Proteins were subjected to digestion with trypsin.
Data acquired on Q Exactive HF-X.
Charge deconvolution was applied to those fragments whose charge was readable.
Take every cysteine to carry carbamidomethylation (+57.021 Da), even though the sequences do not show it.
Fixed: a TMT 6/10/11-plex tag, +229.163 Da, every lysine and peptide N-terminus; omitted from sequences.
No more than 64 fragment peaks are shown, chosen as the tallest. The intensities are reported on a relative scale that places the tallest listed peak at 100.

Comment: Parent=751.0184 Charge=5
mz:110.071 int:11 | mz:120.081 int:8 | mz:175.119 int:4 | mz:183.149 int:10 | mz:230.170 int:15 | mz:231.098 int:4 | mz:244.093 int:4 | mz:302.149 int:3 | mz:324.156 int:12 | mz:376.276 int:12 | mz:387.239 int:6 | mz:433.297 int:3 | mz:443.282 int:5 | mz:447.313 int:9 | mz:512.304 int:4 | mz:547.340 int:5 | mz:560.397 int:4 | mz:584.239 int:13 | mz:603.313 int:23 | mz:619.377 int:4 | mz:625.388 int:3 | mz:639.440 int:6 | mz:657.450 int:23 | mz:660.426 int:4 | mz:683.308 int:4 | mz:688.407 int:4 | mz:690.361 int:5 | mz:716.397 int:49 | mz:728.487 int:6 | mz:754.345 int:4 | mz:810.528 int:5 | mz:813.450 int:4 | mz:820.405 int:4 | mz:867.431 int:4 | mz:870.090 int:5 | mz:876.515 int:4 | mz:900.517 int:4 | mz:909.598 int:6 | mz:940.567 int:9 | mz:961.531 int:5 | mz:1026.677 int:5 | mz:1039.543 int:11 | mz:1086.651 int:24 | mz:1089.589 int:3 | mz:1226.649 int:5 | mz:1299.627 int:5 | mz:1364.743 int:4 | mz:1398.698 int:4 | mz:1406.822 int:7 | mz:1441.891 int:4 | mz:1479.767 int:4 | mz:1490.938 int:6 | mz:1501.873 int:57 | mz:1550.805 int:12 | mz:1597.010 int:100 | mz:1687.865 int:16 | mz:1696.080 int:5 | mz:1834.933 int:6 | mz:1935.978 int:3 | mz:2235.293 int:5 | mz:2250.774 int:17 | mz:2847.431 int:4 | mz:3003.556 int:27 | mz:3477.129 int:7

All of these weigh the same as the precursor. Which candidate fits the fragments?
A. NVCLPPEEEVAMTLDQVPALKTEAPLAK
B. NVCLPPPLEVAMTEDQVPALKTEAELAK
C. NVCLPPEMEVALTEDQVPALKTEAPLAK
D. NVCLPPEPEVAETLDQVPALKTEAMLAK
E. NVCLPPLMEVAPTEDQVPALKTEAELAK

NVCLPPEMEVALTEDQVPALKTEAPLAK (C).

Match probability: 99%
Peak identities: 230.170 is cleaved tag | 231.098 is internal-TE | 244.093 is internal-DQ | 324.156 is internal-PPE | 376.276 is y1 | 443.282 is b2 | 447.313 is y2 | 560.397 is y3 | 584.239 is internal-PPEME | 603.313 is b3 | 639.440 is y4-18 | 657.450 is y4 | 683.308 is internal-PPEMEV | 688.407 is a4 | 716.397 is b4 | 728.487 is y5 | 813.450 is b5 | 940.567 is y7-18 | 1039.543 is b7 | 1299.627 is b9 | 1398.698 is b10 | 1597.010 is y11 | 1696.080 is y12